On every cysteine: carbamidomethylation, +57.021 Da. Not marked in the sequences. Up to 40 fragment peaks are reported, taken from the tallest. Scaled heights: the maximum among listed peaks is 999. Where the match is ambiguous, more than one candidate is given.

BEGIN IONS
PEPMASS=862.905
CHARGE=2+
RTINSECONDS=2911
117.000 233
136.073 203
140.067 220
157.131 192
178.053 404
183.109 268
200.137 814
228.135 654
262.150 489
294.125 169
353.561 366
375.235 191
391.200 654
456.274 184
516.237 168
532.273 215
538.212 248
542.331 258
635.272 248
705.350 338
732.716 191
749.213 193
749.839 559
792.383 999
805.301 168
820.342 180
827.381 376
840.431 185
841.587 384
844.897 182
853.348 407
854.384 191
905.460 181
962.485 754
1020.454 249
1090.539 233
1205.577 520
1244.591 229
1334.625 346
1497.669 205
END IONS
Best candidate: NLYEDQGLSSENLSR (high)
Mods: none
Formula: C71H113N21O29
Calculated monoisotopic mass: 1723.8013 Da
Matched intensity: 56%
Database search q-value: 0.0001
Protein's organism: Haloferax mediterranei
Neutral mass: 1723.795 Da
Explained peaks: 136.073 is Imm-Y, 200.137 is a(2), 228.135 is b(2), 262.150 is y(2), 375.235 is y(3), 391.200 is b(3), 635.272 is b(5), 705.350 is y(6), 792.383 is y(7), 820.342 is b(7), 854.384 is precursor-NH3^2+, 905.460 is y(8), 962.485 is y(9), 1020.454 is b(9), 1090.539 is y(10), 1205.577 is y(11), 1334.625 is y(12), 1497.669 is y(13)

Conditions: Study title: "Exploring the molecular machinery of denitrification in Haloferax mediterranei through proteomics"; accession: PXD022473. This sample is of Haloferax mediterranei ATCC 33500 origin. Sample conditions: strain: R-4 (ATCC 33500); material: membrane fraction (detergent micelles); genotype: wild type; treatment: anaerobic with 50 mM nitrate (denitrifying); time: 6 days anaerobic incubation; medium: 20% salt water with 0.5% yeast extract; extract: Triton X-100 solubilised membrane proteins; method: reversed-phase peptide LC, positive ESI QTOF, Auto MS/MS. Digested with trypsin. Fragmentation mode: CID.